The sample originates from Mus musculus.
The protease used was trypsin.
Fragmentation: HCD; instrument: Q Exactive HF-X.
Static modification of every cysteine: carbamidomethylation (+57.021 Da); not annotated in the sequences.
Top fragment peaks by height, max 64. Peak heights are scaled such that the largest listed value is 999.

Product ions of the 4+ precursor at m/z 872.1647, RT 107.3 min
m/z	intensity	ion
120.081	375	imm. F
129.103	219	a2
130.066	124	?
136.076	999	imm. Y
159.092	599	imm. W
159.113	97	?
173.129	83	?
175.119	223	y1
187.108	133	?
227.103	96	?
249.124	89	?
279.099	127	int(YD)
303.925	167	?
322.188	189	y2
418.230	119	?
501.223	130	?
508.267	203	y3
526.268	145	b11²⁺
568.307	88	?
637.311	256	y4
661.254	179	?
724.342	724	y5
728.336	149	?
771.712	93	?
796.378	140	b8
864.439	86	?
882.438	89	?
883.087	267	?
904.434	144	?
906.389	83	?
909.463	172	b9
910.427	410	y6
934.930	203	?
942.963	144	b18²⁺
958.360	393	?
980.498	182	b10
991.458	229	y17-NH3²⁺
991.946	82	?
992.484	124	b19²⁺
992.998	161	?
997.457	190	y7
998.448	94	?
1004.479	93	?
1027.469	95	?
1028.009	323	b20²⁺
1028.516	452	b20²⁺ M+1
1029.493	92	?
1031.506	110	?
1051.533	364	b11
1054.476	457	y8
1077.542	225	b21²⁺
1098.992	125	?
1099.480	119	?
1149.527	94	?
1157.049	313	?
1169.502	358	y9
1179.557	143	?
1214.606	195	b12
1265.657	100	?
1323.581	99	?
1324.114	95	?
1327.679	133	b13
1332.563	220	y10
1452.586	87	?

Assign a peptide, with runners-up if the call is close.
GVTACHVALAAYLCGKPDVAVYDGSWSEWFR - 0.99

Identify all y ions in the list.
y1, y2, y3, y4, y5, y6, y7, y8, y9 and y10.